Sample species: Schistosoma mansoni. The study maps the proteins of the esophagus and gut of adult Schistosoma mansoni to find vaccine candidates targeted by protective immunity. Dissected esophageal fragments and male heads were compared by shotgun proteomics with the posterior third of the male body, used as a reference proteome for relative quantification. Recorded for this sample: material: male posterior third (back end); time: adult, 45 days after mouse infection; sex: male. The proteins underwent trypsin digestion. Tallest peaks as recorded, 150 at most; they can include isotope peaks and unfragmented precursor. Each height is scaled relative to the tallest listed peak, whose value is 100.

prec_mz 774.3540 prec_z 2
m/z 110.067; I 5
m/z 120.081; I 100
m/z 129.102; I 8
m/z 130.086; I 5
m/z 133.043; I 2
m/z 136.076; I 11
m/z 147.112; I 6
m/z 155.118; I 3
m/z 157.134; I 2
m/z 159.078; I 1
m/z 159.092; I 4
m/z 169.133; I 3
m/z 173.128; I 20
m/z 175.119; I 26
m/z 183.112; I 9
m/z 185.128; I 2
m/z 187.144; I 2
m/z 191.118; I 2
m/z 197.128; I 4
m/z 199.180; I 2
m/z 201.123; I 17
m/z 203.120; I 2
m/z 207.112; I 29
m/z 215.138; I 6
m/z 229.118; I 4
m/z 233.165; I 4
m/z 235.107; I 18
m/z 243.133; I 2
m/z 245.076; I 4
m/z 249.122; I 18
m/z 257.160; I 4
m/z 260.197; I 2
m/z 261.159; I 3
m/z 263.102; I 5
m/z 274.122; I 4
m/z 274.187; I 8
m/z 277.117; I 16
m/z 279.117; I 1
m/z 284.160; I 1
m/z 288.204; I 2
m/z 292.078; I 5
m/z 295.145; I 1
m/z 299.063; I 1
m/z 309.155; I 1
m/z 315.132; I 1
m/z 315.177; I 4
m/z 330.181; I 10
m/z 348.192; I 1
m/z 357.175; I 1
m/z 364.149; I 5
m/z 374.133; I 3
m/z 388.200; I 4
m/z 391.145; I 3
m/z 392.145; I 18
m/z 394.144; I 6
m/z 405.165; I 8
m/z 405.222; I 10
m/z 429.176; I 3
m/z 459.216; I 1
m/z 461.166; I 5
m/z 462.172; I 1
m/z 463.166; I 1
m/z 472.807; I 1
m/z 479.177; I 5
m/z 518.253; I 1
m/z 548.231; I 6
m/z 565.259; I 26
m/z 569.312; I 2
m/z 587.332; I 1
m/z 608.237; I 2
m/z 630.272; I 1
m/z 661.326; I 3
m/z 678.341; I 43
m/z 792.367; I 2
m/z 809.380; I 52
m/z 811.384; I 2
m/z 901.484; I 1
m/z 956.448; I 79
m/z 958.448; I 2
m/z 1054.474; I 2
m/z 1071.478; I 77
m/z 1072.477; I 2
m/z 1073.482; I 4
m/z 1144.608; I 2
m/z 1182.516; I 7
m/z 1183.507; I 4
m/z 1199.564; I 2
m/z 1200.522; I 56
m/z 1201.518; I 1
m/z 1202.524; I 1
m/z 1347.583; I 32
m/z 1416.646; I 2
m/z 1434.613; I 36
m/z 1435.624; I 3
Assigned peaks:
y1: 175.119
y2: 274.187
y3: 405.222
y4: 565.259
y5: 678.341
y6: 809.380
y7: 956.448
y8: 1071.478
y9: 1200.522
y10: 1347.583
y11: 1434.613
b2: 201.123
b3: 348.192
y2-NH3: 257.160
y3-NH3: 388.200
y4-NH3: 548.231
y9-H2O: 1182.516
b2-H2O: 183.112
b3-H2O: 330.181
b4-H2O: 459.216
a2: 173.128
int. SF-CO: 207.112
int. SF: 235.107
int. ED: 245.076
int. FE-CO: 249.122
int. DF: 263.102
int. LC(+57.02): 274.122
int. FE: 277.117
int. FM: 279.117
int. C(+57.02)M: 292.078
int. SFE: 364.149
int. FED-H2O: 374.133
int. C(+57.02)MV: 391.145
int. FED: 392.145
int. DFM: 394.144
int. SFED: 479.177
imm(F): 120.081
imm(C(cam)): 133.043
y8 13C: 1072.477
y9 13C: 1201.518
y9 13C2: 1202.524
y11 13C: 1435.624
Interpretation: ISFEDFMLC(+57.02)MVR, 99%
Mods: carbamidomethylation on C9
Chemical formula: C68H106N16O19S3
Monoisotopic mass: 1546.6982 Da
Precursor error: -3.1 ppm
Share of listed intensity explained: 84%
Observed mass: 1546.693 Da